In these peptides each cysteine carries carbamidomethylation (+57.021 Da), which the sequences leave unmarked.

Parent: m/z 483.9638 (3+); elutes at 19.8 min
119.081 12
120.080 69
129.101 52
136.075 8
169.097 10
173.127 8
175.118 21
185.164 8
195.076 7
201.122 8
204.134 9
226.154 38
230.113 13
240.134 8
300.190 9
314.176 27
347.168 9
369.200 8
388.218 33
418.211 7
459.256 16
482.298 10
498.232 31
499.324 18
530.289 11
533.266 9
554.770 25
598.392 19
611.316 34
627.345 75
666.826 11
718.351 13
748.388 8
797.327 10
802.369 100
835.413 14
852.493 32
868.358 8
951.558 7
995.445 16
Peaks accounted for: 204.13 (y2 +GK), 388.22 (y4 +PS), 459.26 (y5 +A), 530.29 (y6 +A), 627.35 (y7 +P), 314.18 (y7²⁺), 852.49 (y9 +PK), 951.56 (y10 +V), 499.32 (b5), 598.39 (b6 +V), 129.10 (y1-H2O), 482.30 (b5-NH3), 240.13 (internal PAA), 300.19 (internal TVV)
Peptide call: KATVVVPKPAAPSGK, 99%
PTMs: none
Calculated monoisotopic mass: 1448.8715 Da
Explained intensity: 39%
Backbone bonds with an ion: 7 of 14
Protein: Microneme protein, putative (TGME49_208730, S8GKM2)

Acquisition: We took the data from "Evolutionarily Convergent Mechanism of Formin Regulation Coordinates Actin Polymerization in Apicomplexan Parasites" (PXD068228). Organism: Toxoplasma gondii ME49. Recorded for this sample: strain: ME49; extract: in-gel tryptic digest. Digestion enzyme: trypsin. Spectrometer: Orbitrap Eclipse.